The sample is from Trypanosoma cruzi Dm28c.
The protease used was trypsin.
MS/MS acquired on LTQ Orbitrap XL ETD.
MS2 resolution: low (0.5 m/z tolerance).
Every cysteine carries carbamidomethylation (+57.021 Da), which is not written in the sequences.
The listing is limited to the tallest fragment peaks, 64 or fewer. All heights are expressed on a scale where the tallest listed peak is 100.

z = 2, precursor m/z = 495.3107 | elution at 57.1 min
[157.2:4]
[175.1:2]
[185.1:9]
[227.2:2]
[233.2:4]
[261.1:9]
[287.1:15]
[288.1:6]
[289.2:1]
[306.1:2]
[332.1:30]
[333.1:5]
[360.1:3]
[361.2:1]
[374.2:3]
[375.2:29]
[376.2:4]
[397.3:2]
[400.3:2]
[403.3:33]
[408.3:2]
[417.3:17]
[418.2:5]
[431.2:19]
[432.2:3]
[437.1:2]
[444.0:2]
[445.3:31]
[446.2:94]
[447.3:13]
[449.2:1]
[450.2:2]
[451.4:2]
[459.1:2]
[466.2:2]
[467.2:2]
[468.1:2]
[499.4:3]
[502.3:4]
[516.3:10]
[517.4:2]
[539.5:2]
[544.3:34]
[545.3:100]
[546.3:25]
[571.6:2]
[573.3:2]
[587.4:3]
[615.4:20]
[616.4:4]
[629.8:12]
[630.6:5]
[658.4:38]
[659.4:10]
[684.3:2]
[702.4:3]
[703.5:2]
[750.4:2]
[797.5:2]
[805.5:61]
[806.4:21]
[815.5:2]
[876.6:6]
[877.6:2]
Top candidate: IAFLVASIR
ID confidence: 0.99
Mods: none
Chemical formula: C47H80N12O11
Calculated mass: 988.6070 Da
Explained intensity: 82%
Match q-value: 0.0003
Protein: 60S ribosomal protein L5 (TCDM_07951, V5BHY0)
Organism: Trypanosoma cruzi
Observed mass: 988.607 Da
Residues the ladder does not order: none
Fragment matches: 175.1 [y1]; 185.1 [b2]; 288.1 [y2]; 332.1 [b3]; 375.2 [y3]; 376.2 [y3 M+1]; 403.3 [y7++]; 417.3 [a4]; 445.3 [b4]; 446.2 [y4]; 447.3 [y4 M+1]; 516.3 [a5]; 544.3 [b5]; 545.3 [y5]; 546.3 [y5 M+1]; 587.4 [a6]; 615.4 [b6]; 616.4 [b6 M+1]; 658.4 [y6]; 659.4 [y6 M+1]; 684.3 [b7-H2O]; 702.4 [b7]; 797.5 [b8-H2O]; 805.5 [y7]; 806.4 [y7 M+1]; 815.5 [b8]; 876.6 [y8]; 877.6 [y8 M+1]